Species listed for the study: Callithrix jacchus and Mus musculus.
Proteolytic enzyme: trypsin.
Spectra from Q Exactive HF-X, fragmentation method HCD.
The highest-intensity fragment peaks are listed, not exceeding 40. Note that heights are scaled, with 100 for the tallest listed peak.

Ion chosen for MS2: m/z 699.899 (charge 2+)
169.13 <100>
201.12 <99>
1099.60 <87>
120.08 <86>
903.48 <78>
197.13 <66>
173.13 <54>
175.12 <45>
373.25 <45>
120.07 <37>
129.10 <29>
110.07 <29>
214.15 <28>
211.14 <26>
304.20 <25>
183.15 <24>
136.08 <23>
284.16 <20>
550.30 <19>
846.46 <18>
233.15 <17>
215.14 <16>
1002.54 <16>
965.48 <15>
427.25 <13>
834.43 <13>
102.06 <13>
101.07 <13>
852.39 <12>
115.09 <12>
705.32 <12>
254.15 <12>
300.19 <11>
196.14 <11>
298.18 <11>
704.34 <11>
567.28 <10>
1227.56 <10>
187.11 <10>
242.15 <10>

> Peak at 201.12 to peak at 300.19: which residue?
gap=99.07; residue=valine (V); residue mass=99.07

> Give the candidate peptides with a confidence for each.
SLVPVGPIQWFR
Conf.: secure, 99%

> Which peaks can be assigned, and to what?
[(101.07, "imm. Q"), (120.08, "imm. F"), (169.13, "int. VP-28"), (173.13, "a2"), (175.12, "y1"), (183.15, "int. PI-28"), (197.13, "int. VP"), (201.12, "b2"), (211.14, "int. PI"), (214.15, "int. IQ-28"), (242.15, "int. IQ"), (254.15, "int. PVG"), (300.19, "b3"), (550.30, "y9^2+"), (846.46, "y6"), (903.48, "y7"), (1002.54, "y8"), (1099.60, "y9")]